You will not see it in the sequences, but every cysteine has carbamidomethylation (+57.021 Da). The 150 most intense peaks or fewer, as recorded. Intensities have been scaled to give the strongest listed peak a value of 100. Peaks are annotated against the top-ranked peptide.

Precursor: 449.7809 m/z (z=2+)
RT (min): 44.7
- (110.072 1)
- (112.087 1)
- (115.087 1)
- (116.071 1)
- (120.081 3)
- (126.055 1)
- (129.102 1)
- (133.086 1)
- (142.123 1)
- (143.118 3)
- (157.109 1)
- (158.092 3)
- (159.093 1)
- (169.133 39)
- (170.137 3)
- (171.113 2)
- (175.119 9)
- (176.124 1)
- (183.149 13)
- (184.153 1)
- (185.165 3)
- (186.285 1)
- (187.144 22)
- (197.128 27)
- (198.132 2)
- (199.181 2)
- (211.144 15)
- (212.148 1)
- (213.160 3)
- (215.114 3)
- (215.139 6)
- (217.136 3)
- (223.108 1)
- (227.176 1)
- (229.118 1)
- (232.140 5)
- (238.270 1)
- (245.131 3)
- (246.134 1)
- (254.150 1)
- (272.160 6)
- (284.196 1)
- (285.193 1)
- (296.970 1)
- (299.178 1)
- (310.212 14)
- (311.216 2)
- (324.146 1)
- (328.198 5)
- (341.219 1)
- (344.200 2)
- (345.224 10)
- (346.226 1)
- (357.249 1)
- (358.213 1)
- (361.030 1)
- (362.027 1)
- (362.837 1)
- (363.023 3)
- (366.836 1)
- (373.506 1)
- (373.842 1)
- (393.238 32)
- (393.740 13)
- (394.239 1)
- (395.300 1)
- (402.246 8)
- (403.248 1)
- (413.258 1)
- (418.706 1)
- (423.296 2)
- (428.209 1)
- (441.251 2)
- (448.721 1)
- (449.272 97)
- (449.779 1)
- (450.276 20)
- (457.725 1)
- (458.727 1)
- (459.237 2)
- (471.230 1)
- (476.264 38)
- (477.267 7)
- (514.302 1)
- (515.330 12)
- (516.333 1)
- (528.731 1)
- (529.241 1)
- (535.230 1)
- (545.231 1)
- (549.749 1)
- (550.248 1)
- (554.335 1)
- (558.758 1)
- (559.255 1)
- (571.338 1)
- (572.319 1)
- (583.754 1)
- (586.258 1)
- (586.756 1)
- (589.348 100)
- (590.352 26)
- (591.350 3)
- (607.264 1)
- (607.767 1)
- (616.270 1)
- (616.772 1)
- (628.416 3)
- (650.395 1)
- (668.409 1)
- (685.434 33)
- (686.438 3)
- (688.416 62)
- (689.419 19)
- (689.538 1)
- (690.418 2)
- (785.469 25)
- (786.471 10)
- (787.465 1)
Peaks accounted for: 112.087 (R-NH3 immonium); 143.118 (int LG-CO); 157.109 (y1-H2O+); 158.092 (y1-NH3+); 169.133 (int PV-CO); 170.137 (int PV-CO 13C); 171.113 (int LG); 175.119 (y1+); 176.124 (y1+ 13C); 183.149 (a2+); 184.153 (a2+ 13C); 185.165 (int VL-CO); 197.128 (int PV); 198.132 (int PV 13C); 211.144 (b2+); 212.148 (b2+ 13C); 213.160 (int VL); 215.114 (y2-NH3+); 217.136 (int LM-CO); 232.140 (y2+); 245.131 (int LM); 246.134 (int LM 13C); 310.212 (b3+); 311.216 (b3+ 13C); 328.198 (y3-NH3+); 344.200 (int VLM); 345.224 (y3+); 346.226 (y3+ 13C); 358.213 (int LML); 393.238 (y7++); 393.740 (y7++ 13C); 394.239 (y7++ 13C2); 395.300 (a4+); 423.296 (b4+); 441.251 (int PVLM); 449.779 (precursor++); 459.237 (y4-NH3+); 476.264 (y4+); 477.267 (y4+ 13C); 554.335 (b5+); 572.319 (y5-NH3+); 589.348 (y5+); 590.352 (y5+ 13C); 591.350 (y5+ 13C2); 688.416 (y6+); 689.419 (y6+ 13C); 690.418 (y6+ 13C2); 785.469 (y7+); 786.471 (y7+ 13C)
Possible peptides:
1) LPVLMLGR [very strong]
Modified residues: none | Formula: C41H75N11O9S | Share of listed intensity explained: 67% | Bonds covered: 7 of 7 | Neutral mass: 897.547 Da | Stretches of unproven order: none

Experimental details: The sample comes from Homo sapiens. Fragment ions were generated by HCD.